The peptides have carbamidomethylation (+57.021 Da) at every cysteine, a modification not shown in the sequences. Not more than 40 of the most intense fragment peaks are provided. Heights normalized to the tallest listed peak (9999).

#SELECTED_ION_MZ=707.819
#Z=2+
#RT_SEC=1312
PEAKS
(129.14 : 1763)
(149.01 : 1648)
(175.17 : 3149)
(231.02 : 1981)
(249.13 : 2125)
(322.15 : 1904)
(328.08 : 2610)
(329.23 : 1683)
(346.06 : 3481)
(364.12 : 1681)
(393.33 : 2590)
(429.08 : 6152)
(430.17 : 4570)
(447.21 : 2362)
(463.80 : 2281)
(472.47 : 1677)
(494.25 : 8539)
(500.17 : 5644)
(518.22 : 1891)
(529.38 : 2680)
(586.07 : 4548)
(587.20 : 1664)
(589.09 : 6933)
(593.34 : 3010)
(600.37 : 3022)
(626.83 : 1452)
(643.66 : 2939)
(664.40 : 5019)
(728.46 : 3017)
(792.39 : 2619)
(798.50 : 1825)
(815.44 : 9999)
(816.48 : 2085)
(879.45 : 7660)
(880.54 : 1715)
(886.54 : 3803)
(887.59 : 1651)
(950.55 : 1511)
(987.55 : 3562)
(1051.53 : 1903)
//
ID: ESM(ox)TASQAVTAM(ox)R
P(correct): 99%
Other contenders: none
Modifications: oxidation on M3 and oxidation on M12
Molecular formula: C54H95N17O23S2
Protein's organism: Mycolicibacterium smegmatis
Matched peaks: y1 = 175.17; y2 = 322.15; y3 = 393.33; y4 = 494.25; y5 = 593.34; y6 = 664.40; y7 = 792.39; y8 = 879.45; y9 = 950.55; y10 = 1051.53; y12²⁺ = 643.66; b3 = 364.12; b3-H2O = 346.06; b4-H2O = 447.21; b5-H2O = 518.22; y8+i = 880.54

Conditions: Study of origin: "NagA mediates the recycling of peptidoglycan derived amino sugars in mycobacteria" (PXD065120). The biological source of the sample is Mycolicibacterium smegmatis. Experimental condition: material: whole cells; medium: Middlebrook 7H9; time: mid-exponential phase (OD600 0.8); genotype: nagA deletion mutant. The digest was prepared with trypsin. Instrument: Orbitrap Fusion. Fragment m/z values are accurate only to about 0.5.